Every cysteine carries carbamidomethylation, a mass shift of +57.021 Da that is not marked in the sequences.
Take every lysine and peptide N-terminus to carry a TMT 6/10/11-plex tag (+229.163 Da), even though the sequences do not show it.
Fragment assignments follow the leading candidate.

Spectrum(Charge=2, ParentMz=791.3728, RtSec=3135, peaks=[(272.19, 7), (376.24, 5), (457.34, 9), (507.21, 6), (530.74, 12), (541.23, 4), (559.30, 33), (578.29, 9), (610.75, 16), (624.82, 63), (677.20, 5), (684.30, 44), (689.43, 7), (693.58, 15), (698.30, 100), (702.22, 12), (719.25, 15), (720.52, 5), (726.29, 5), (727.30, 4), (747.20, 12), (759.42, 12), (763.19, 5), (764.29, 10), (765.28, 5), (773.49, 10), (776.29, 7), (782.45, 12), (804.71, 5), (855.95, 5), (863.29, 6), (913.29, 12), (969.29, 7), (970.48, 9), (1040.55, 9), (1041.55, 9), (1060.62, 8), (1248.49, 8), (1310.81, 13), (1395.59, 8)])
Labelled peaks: 863.29: y8, 507.21: b3 +GYG, 719.25: b5 +PD, 776.29: b6 +G, 913.29: b7 +H, 457.34: b7 2+, 1060.62: b8 +F, 530.74: b8 2+, 559.30: b9 2+ +G, 1248.49: b10 +M, 624.82: b10 2+, 1395.59: b11 +F, 698.30: b11 2+, 702.22: b5-NH3, 782.45: p-H2O 2+
Suggested sequence: GYGPDGHFGMFPA
Probability: 0.99
Formula: C71[13C]4H101N16[15N]O19S
Theoretical neutral mass: 1580.7285 Da
Precursor mass error: +1.6 ppm
Matched intensity: 57%
Bond coverage: 8 of 12
Measured neutral mass: 1580.731 Da
Termini: one end was not made by the enzyme

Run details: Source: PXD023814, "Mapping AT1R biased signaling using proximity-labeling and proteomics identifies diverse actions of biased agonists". organism=Homo sapiens. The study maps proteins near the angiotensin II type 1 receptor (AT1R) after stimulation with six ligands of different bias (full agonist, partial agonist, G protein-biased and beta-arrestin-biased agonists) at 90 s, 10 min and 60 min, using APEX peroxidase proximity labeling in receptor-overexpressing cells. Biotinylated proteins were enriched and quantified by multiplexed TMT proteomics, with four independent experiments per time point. The sample: material: cells (streptavidin-enriched proximity-labeled proteins); genotype: doxycycline-inducible AT1R-APEX overexpression; extract: biotin-streptavidin enrichment; method: TMT multiplexed labeling, Orbitrap. Digestion: trypsin. Fragmentation method: CID. Fragment masses are of low resolution, good to about 0.5 m/z.